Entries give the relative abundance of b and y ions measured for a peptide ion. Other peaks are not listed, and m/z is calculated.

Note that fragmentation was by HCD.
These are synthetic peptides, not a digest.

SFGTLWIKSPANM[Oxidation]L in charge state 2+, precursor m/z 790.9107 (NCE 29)
m/z: 132.102; RelativeIntensity: 15; annotation: y1,
m/z: 235.108; RelativeIntensity: 49; annotation: b2,
m/z: 279.137; RelativeIntensity: 51; annotation: y2,
m/z: 292.129; RelativeIntensity: 33; annotation: b3,
m/z: 393.177; RelativeIntensity: 72; annotation: b4,
m/z: 445.244; RelativeIntensity: 7; annotation: y8 2+,
m/z: 506.261; RelativeIntensity: 25; annotation: b5,
m/z: 561.270; RelativeIntensity: 100; annotation: y5,
m/z: 648.302; RelativeIntensity: 54; annotation: y6,
m/z: 651.846; RelativeIntensity: 7; annotation: b12 2+,
m/z: 692.340; RelativeIntensity: 32; annotation: b6,
m/z: 747.395; RelativeIntensity: 11; annotation: y13 2+,
m/z: 776.397; RelativeIntensity: 82; annotation: y7,
m/z: 805.424; RelativeIntensity: 21; annotation: b7,
m/z: 889.481; RelativeIntensity: 74; annotation: y8,
m/z: 1020.551; RelativeIntensity: 30; annotation: b9,
m/z: 1075.560; RelativeIntensity: 82; annotation: y9,
m/z: 1188.645; RelativeIntensity: 38; annotation: y10,
m/z: 1302.684; RelativeIntensity: 9; annotation: b12

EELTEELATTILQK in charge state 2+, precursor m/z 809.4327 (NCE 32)
m/z: 147.113; RelativeIntensity: 28; annotation: y1,
m/z: 259.092; RelativeIntensity: 100; annotation: b2,
m/z: 275.171; RelativeIntensity: 24; annotation: y2,
m/z: 372.177; RelativeIntensity: 25; annotation: b3,
m/z: 388.255; RelativeIntensity: 42; annotation: y3,
m/z: 473.224; RelativeIntensity: 21; annotation: b4,
m/z: 501.340; RelativeIntensity: 19; annotation: y4,
m/z: 602.267; RelativeIntensity: 6; annotation: b5,
m/z: 602.387; RelativeIntensity: 24; annotation: y5,
m/z: 703.435; RelativeIntensity: 43; annotation: y6,
m/z: 731.309; RelativeIntensity: 6; annotation: b6,
m/z: 774.472; RelativeIntensity: 65; annotation: y7,
m/z: 887.556; RelativeIntensity: 42; annotation: y8,
m/z: 915.431; RelativeIntensity: 4; annotation: b8,
m/z: 1016.599; RelativeIntensity: 41; annotation: y9,
m/z: 1145.641; RelativeIntensity: 34; annotation: y10,
m/z: 1246.689; RelativeIntensity: 34; annotation: y11,
m/z: 1359.773; RelativeIntensity: 8; annotation: y12

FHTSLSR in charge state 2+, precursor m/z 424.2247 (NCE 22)
m/z: 175.119; RelativeIntensity: 2; annotation: y1,
m/z: 262.151; RelativeIntensity: 1; annotation: y2,
m/z: 285.135; RelativeIntensity: 71; annotation: b2,
m/z: 350.690; RelativeIntensity: 50; annotation: y6 2+,
m/z: 375.235; RelativeIntensity: 1; annotation: y3,
m/z: 386.182; RelativeIntensity: 8; annotation: b3,
m/z: 462.267; RelativeIntensity: 16; annotation: y4,
m/z: 563.315; RelativeIntensity: 100; annotation: y5,
m/z: 700.374; RelativeIntensity: 2; annotation: y6

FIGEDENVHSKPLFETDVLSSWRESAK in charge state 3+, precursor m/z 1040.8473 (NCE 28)
m/z: 261.160; RelativeIntensity: 25; annotation: b2,
m/z: 562.251; RelativeIntensity: 12; annotation: b5,
m/z: 581.814; RelativeIntensity: 25; annotation: y10 2+,
m/z: 863.437; RelativeIntensity: 25; annotation: y7,
m/z: 932.976; RelativeIntensity: 50; annotation: y16 2+,
m/z: 950.469; RelativeIntensity: 62; annotation: y8,
m/z: 979.960; RelativeIntensity: 38; annotation: b17 2+,
m/z: 997.023; RelativeIntensity: 12; annotation: y17 2+,
m/z: 1029.494; RelativeIntensity: 50; annotation: b18 2+,
m/z: 1040.539; RelativeIntensity: 100; annotation: y18 2+,
m/z: 1063.553; RelativeIntensity: 50; annotation: y9,
m/z: 1109.069; RelativeIntensity: 62; annotation: y19 2+,
m/z: 1162.621; RelativeIntensity: 25; annotation: y10,
m/z: 1215.624; RelativeIntensity: 25; annotation: y21 2+,
m/z: 1256.591; RelativeIntensity: 12; annotation: b11,
m/z: 1277.648; RelativeIntensity: 25; annotation: y11,
m/z: 1337.659; RelativeIntensity: 25; annotation: y23 2+,
m/z: 1378.696; RelativeIntensity: 25; annotation: y12,
m/z: 1430.691; RelativeIntensity: 62; annotation: y25 2+

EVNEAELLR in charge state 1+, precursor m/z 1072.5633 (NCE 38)
m/z: 175.119; RelativeIntensity: 100; annotation: y1,
m/z: 229.118; RelativeIntensity: 12; annotation: b2,
m/z: 288.203; RelativeIntensity: 11; annotation: y2,
m/z: 343.161; RelativeIntensity: 27; annotation: b3,
m/z: 401.287; RelativeIntensity: 29; annotation: y3,
m/z: 472.204; RelativeIntensity: 26; annotation: b4,
m/z: 530.330; RelativeIntensity: 7; annotation: y4,
m/z: 543.241; RelativeIntensity: 19; annotation: b5,
m/z: 601.367; RelativeIntensity: 39; annotation: y5,
m/z: 672.284; RelativeIntensity: 12; annotation: b6,
m/z: 730.409; RelativeIntensity: 7; annotation: y6,
m/z: 785.368; RelativeIntensity: 3; annotation: b7,
m/z: 844.452; RelativeIntensity: 3; annotation: y7,
m/z: 943.521; RelativeIntensity: 13; annotation: y8

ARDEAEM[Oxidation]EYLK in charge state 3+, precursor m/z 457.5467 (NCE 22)
m/z: 147.113; RelativeIntensity: 37; annotation: y1,
m/z: 228.146; RelativeIntensity: 4; annotation: b2,
m/z: 236.611; RelativeIntensity: 8; annotation: b4 2+,
m/z: 260.197; RelativeIntensity: 18; annotation: y2,
m/z: 272.130; RelativeIntensity: 18; annotation: b5 2+,
m/z: 336.651; RelativeIntensity: 25; annotation: b6 2+,
m/z: 343.172; RelativeIntensity: 5; annotation: b3,
m/z: 350.173; RelativeIntensity: 36; annotation: y5 2+,
m/z: 410.169; RelativeIntensity: 28; annotation: b7 2+,
m/z: 414.694; RelativeIntensity: 14; annotation: y6 2+,
m/z: 423.260; RelativeIntensity: 24; annotation: y3,
m/z: 450.213; RelativeIntensity: 5; annotation: y7 2+,
m/z: 472.215; RelativeIntensity: 61; annotation: b4,
m/z: 474.690; RelativeIntensity: 16; annotation: b8 2+,
m/z: 543.252; RelativeIntensity: 100; annotation: b5,
m/z: 552.303; RelativeIntensity: 59; annotation: y4,
m/z: 556.222; RelativeIntensity: 12; annotation: b9 2+,
m/z: 612.764; RelativeIntensity: 4; annotation: b10 2+,
m/z: 672.295; RelativeIntensity: 43; annotation: b6,
m/z: 699.338; RelativeIntensity: 75; annotation: y5,
m/z: 819.330; RelativeIntensity: 4; annotation: b7,
m/z: 828.381; RelativeIntensity: 21; annotation: y6,
m/z: 899.418; RelativeIntensity: 1; annotation: y7,
m/z: 948.373; RelativeIntensity: 8; annotation: b8,
m/z: 1111.436; RelativeIntensity: 5; annotation: b9

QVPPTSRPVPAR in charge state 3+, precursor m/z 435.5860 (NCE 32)
m/z: 175.119; RelativeIntensity: 11; annotation: y1,
m/z: 228.134; RelativeIntensity: 3; annotation: b2,
m/z: 343.209; RelativeIntensity: 2; annotation: y3,
m/z: 391.735; RelativeIntensity: 2; annotation: y7 2+,
m/z: 442.259; RelativeIntensity: 5; annotation: y8 2+,
m/z: 481.775; RelativeIntensity: 2; annotation: b9 2+,
m/z: 490.785; RelativeIntensity: 48; annotation: y9 2+,
m/z: 530.301; RelativeIntensity: 4; annotation: b10 2+,
m/z: 539.312; RelativeIntensity: 100; annotation: y10 2+,
m/z: 588.846; RelativeIntensity: 1; annotation: y11 2+

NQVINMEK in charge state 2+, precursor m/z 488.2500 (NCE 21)
m/z: 147.113; RelativeIntensity: 7; annotation: y1,
m/z: 243.109; RelativeIntensity: 64; annotation: b2,
m/z: 276.155; RelativeIntensity: 5; annotation: y2,
m/z: 342.177; RelativeIntensity: 24; annotation: b3,
m/z: 407.196; RelativeIntensity: 5; annotation: y3,
m/z: 431.229; RelativeIntensity: 7; annotation: y7 2+,
m/z: 455.261; RelativeIntensity: 5; annotation: b4,
m/z: 521.239; RelativeIntensity: 19; annotation: y4,
m/z: 634.323; RelativeIntensity: 64; annotation: y5,
m/z: 733.391; RelativeIntensity: 100; annotation: y6

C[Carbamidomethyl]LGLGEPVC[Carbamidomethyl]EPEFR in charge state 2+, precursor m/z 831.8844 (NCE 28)
m/z: 175.119; RelativeIntensity: 2; annotation: y1,
m/z: 274.122; RelativeIntensity: 16; annotation: b2,
m/z: 322.187; RelativeIntensity: 4; annotation: y2,
m/z: 331.143; RelativeIntensity: 43; annotation: b3,
m/z: 444.228; RelativeIntensity: 11; annotation: b4,
m/z: 501.249; RelativeIntensity: 4; annotation: b5,
m/z: 517.242; RelativeIntensity: 10; annotation: y8 2+,
m/z: 548.283; RelativeIntensity: 19; annotation: y4,
m/z: 630.292; RelativeIntensity: 17; annotation: b6,
m/z: 677.325; RelativeIntensity: 5; annotation: y5,
m/z: 695.327; RelativeIntensity: 5; annotation: y12 2+,
m/z: 751.869; RelativeIntensity: 1; annotation: y13 2+,
m/z: 826.413; RelativeIntensity: 3; annotation: b8,
m/z: 837.356; RelativeIntensity: 13; annotation: y6,
m/z: 936.424; RelativeIntensity: 2; annotation: y7,
m/z: 1033.477; RelativeIntensity: 100; annotation: y8,
m/z: 1115.486; RelativeIntensity: 2; annotation: b10,
m/z: 1162.520; RelativeIntensity: 10; annotation: y9,
m/z: 1219.541; RelativeIntensity: 45; annotation: y10,
m/z: 1332.625; RelativeIntensity: 6; annotation: y11,
m/z: 1389.647; RelativeIntensity: 18; annotation: y12

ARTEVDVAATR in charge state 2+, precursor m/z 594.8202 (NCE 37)
m/z: 175.119; RelativeIntensity: 56; annotation: y1,
m/z: 228.146; RelativeIntensity: 17; annotation: b2,
m/z: 276.167; RelativeIntensity: 6; annotation: y2,
m/z: 329.193; RelativeIntensity: 4; annotation: b3,
m/z: 336.669; RelativeIntensity: 3; annotation: b6 2+,
m/z: 347.204; RelativeIntensity: 8; annotation: y3,
m/z: 386.203; RelativeIntensity: 6; annotation: b7 2+,
m/z: 418.241; RelativeIntensity: 16; annotation: y4,
m/z: 421.722; RelativeIntensity: 4; annotation: b8 2+,
m/z: 458.236; RelativeIntensity: 15; annotation: b4,
m/z: 507.764; RelativeIntensity: 1; annotation: b10 2+,
m/z: 517.309; RelativeIntensity: 100; annotation: y5,
m/z: 557.304; RelativeIntensity: 5; annotation: b5,
m/z: 559.302; RelativeIntensity: 5; annotation: y10 2+,
m/z: 632.336; RelativeIntensity: 35; annotation: y6,
m/z: 672.331; RelativeIntensity: 97; annotation: b6,
m/z: 731.405; RelativeIntensity: 34; annotation: y7,
m/z: 771.400; RelativeIntensity: 23; annotation: b7,
m/z: 842.437; RelativeIntensity: 28; annotation: b8,
m/z: 860.447; RelativeIntensity: 20; annotation: y8,
m/z: 913.474; RelativeIntensity: 19; annotation: b9,
m/z: 961.495; RelativeIntensity: 47; annotation: y9,
m/z: 1014.521; RelativeIntensity: 6; annotation: b10

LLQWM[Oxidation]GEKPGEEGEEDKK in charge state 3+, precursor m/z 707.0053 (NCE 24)
m/z: 227.175; RelativeIntensity: 33; annotation: b2,
m/z: 275.208; RelativeIntensity: 25; annotation: y2,
m/z: 355.234; RelativeIntensity: 33; annotation: b3,
m/z: 559.254; RelativeIntensity: 17; annotation: y10 2+,
m/z: 623.302; RelativeIntensity: 8; annotation: y11 2+,
m/z: 688.349; RelativeIntensity: 8; annotation: b5,
m/z: 707.837; RelativeIntensity: 100; annotation: b12 2+,
m/z: 716.334; RelativeIntensity: 42; annotation: y13 2+,
m/z: 789.851; RelativeIntensity: 33; annotation: y14 2+,
m/z: 874.413; RelativeIntensity: 8; annotation: b7,
m/z: 882.891; RelativeIntensity: 92; annotation: y15 2+,
m/z: 946.920; RelativeIntensity: 58; annotation: y16 2+